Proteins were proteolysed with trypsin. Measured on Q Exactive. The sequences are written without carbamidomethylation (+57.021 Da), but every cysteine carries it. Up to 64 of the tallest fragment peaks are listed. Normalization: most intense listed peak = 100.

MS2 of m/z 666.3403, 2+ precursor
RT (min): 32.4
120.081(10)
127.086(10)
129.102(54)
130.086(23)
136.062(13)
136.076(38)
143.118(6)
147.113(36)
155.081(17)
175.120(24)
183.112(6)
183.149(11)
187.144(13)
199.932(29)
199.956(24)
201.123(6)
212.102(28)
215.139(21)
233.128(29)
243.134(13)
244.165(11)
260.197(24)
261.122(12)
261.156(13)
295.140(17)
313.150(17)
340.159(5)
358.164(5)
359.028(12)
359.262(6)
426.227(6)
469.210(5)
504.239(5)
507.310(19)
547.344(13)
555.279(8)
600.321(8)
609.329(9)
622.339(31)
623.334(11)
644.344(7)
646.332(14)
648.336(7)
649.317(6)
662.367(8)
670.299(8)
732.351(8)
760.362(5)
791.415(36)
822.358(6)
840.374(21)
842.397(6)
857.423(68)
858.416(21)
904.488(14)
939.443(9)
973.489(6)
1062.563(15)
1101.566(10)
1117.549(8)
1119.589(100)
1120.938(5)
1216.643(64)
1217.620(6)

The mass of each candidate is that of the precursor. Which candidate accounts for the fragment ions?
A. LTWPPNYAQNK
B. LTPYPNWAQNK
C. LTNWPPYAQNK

Answer: B
Matched fragment ions of the b and y series: 4 for A, 7 for B and 4 for C.

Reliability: confident
Fragment matches:
857.42  y(7)
129.10  y(1)-H2O
136.08  immonium Y
147.11  y(1)
130.09  y(1)-NH3
215.14  b(2)
646.33  y(5)
187.14  a(2)
261.16  y(2)
1117.55  y(9)
760.36  y(6)
Likely also present: IPGGTIEDSTVLK (2+, m/z 665.37): y(2) 260.20, y(3) 359.26, y(5) 547.34, y(6) 662.37, y(7) 791.42, y(10) 1062.56, y(11) 1119.59, y(12) 1216.64